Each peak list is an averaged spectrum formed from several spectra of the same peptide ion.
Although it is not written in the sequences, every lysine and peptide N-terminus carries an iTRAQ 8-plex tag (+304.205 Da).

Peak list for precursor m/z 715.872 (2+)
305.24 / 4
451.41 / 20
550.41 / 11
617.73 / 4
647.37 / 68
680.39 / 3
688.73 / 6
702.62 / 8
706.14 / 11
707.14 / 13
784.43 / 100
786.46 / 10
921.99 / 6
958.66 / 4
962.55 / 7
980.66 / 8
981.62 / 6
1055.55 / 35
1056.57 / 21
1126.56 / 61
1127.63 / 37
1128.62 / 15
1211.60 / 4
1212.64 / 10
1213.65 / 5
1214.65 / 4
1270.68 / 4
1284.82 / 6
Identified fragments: 451.41 (y3) | 784.43 (y5) | 1055.55 (y8) | 647.37 (b4) | 980.66 (b6) | 962.55 (b6-H2O) | 707.14 (prec-H2O²⁺) | 1056.57 (y8+i)
Best candidate: AVGDWFFER (highly likely)
Modified residues: only the fixed ones
Calculated monoisotopic mass: 1429.7297 Da
Explained intensity: 55%
Source protein: Pectin acetylesterase 11 (PAE11, Q9FH82)
Species: Arabidopsis thaliana
Residues the ladder does not order: V2-D4, W5-F6, F7-R9

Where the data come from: The sample originates from Arabidopsis thaliana. The fragments were produced by CID. Fragments were measured at unit resolution, so match them within 0.5 m/z.